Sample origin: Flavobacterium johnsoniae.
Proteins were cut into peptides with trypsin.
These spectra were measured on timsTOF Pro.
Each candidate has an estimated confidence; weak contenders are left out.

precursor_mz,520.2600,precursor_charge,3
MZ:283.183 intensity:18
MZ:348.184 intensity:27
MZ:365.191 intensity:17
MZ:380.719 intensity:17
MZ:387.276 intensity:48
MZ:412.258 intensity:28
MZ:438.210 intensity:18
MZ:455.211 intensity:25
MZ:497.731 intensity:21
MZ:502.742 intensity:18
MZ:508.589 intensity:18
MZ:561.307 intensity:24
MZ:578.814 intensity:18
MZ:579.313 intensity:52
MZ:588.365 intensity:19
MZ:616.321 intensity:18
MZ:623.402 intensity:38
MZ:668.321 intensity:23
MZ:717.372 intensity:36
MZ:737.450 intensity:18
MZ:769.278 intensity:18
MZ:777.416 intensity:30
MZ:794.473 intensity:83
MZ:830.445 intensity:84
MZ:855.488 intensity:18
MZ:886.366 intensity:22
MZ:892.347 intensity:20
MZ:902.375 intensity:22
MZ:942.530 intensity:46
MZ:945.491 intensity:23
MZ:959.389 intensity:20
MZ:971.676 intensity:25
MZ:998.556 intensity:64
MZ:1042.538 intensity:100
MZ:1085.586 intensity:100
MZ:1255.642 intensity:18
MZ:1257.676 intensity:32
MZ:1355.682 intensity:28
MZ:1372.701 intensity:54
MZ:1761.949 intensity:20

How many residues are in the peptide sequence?
Its length is 15 residues.

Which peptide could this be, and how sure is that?
ADDTASGFGNHVVIR, 99%

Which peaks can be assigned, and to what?
y3: 387.276
y11++: 578.814
y5: 623.402
y6: 737.450
y7: 794.473
y9: 998.556
y10: 1085.586
y12: 1257.676
y13-NH3: 1355.682
y13: 1372.701

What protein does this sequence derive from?
Peptidase family M23 (SAMN05444388_113100, A0A1M6S391), residues 227 to 241.

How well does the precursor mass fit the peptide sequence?
Calculated m/z 520.2585 implies an error of +2.9 ppm.

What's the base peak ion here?
For m/z 1085.586, the assignment is y10: the last 10 residues (SGFGNHVVIR), charge 1+.